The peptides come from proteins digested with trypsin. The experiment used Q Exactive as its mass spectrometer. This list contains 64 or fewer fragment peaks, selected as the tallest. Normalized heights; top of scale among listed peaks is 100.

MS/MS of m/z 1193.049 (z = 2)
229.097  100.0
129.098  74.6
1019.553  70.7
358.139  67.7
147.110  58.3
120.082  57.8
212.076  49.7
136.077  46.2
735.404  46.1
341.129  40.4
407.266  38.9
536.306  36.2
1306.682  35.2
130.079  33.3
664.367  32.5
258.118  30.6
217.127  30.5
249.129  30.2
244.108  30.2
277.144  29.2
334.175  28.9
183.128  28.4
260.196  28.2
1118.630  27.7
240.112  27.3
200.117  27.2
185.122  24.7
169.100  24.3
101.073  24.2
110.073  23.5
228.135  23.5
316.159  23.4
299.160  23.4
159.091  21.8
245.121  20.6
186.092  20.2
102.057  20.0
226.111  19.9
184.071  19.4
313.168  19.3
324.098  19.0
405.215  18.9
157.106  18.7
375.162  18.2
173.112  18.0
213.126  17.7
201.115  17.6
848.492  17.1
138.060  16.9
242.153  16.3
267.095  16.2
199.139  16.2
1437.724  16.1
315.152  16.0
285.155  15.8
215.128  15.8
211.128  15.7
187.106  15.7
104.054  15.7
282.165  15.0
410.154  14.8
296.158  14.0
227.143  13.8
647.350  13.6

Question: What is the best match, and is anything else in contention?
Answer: NNEQGGGSGFMGMVGNLAQEFLK
Conf.: 99%

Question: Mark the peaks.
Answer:
- M immonium, 104.05
- F immonium, 120.08
- b2, 229.10
- y2, 260.20
- internal GNL, 285.16
- b3, 358.14
- y3, 407.27
- y4, 536.31
- y5-NH3, 647.35
- y5, 664.37
- y6, 735.40
- y7, 848.49
- y9, 1019.55
- y10, 1118.63
- y12, 1306.68
- y13, 1437.72

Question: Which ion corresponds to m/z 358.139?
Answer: That peak, m/z 358.139, is b3: the first 3 residues (NNE), charge 1+.

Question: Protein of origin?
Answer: Metacaspase 1 (LOC102582386, M1AV66), residues 278 to 300.

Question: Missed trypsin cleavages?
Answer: No.